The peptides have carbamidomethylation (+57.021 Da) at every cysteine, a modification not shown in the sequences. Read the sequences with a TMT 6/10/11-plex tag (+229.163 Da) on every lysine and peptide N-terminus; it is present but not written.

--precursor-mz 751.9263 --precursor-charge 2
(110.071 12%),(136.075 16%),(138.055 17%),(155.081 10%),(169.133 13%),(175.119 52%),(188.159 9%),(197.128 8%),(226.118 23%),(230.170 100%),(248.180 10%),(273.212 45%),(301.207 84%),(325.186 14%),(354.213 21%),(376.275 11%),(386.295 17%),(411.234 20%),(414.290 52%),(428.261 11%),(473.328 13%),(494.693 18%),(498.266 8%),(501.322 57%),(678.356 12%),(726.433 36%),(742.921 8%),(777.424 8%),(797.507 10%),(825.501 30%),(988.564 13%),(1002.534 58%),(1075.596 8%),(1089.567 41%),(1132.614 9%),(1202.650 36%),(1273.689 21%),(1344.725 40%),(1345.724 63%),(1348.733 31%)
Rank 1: ALSPQVYSGPVR 99%
Chemical formula: C65[13C]4H112N17[15N]O19; Calculated mass: 1501.8456 Da; Precursor error: -5.0 ppm; Matched intensity: 78%; Cleavages seen: 9 of 11; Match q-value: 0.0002; Source protein: Protein mono-ADP-ribosyltransferase PARP3 (Parp3, Q3ULW8); Position in protein: 165-176; Taxon: Mus musculus; Observed mass: 1501.838 Da
Annotated peaks: imm(Y) at 136.075; internal GP at 155.081; internal PV-CO at 169.133; y1 at 175.119; internal PV at 197.128; internal PQ at 226.118; tag ion at 230.170; a1 at 273.212; b1 at 301.207; internal PQV at 325.186; y3-NH3 at 354.213; a2 at 386.295; y4-NH3 at 411.234; b2 at 414.290; y4 at 428.261; a3 at 473.328; y5-NH3 at 498.266; b3 at 501.322; y6 at 678.356; b5 at 726.433; precursor-H2O++ at 742.921; y7 at 777.424; a6 at 797.507; b6 at 825.501; b7 at 988.564; y9 at 1002.534; b8 at 1075.596; y10 at 1089.567; b9 at 1132.614; y11 at 1202.650

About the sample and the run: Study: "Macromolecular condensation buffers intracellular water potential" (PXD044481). Sample: Mus musculus. Experimental condition: material: primary lung fibroblasts; tmt channels: control, hypoosmotic, hyperosmotic, low temperature, high temperature (duplicates) mixed in one run. Protease: trypsin. Which instrument and fragmentation? Q Exactive and HCD.